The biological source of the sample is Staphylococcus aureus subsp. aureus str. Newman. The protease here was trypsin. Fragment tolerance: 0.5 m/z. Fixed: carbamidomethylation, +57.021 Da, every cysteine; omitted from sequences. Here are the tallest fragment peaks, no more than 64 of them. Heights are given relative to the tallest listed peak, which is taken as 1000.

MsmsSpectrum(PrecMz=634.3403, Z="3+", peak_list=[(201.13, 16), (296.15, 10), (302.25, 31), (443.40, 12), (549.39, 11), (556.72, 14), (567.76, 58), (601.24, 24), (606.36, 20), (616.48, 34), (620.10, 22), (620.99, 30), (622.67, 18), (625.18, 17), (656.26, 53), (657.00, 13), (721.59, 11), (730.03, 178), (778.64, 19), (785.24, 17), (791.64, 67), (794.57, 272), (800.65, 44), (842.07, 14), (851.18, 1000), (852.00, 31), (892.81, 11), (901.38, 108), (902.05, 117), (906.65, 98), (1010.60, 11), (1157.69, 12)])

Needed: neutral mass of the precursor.
The value is 1899.999 Da, the product of (m/z − 1.00728) and 3.

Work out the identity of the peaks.
- 302.25: y2
- 567.76: y14^3
- 620.99: y10^2
- 656.26: y11^2
- 730.03: y12^2
- 791.64: b14-H2O^2
- 794.57: y13^2
- 800.65: b14^2
- 851.18: y14^2
- 901.38: y15^2

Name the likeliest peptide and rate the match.
VTLEFAEMLNSIK[Label:13C(6)15N(2)]DFK[Label:13C(6)15N(2)], 99%